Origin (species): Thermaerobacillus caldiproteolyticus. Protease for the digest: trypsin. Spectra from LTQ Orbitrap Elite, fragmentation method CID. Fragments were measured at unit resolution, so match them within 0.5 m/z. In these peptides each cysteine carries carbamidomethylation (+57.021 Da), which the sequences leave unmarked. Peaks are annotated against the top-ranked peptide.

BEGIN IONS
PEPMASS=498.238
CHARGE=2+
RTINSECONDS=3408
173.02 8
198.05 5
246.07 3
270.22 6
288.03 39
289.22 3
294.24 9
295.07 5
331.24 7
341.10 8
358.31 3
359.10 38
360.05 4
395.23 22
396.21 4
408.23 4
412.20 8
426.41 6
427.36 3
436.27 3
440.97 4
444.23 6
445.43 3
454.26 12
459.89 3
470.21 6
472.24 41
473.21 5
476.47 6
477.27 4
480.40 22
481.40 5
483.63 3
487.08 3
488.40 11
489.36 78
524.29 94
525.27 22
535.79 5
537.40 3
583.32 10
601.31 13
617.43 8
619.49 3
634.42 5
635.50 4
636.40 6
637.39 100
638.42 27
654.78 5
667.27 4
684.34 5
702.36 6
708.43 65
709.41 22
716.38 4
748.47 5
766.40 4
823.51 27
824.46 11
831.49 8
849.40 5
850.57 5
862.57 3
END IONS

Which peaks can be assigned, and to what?
294.24 is y(2) | 395.23 is y(3) | 524.29 is y(4) | 637.39 is y(5) | 708.43 is y(6) | 823.51 is y(7) | 412.20 is y(7)(2+) | 173.02 is b(2) | 288.03 is b(3) | 359.10 is b(4) | 472.24 is b(5) | 601.31 is b(6) | 702.36 is b(7) | 849.40 is b(8) | 341.10 is b(4)-H2O | 454.26 is b(5)-H2O | 583.32 is b(6)-H2O | 684.34 is b(7)-H2O | 444.23 is a(5) | 489.36 is parent-H2O(2+) | 360.05 is b(4) iso1 | 396.21 is y(3) iso1 | 473.21 is b(5) iso1 | 525.27 is y(4) iso1 | 638.42 is y(5) iso1 | 709.41 is y(6) iso1 | 824.46 is y(7) iso1

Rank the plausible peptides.
DGDALETFK (confident)

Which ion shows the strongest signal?
m/z 637.39, ion y(5), the last 5 residues (LETFK), charge 1+.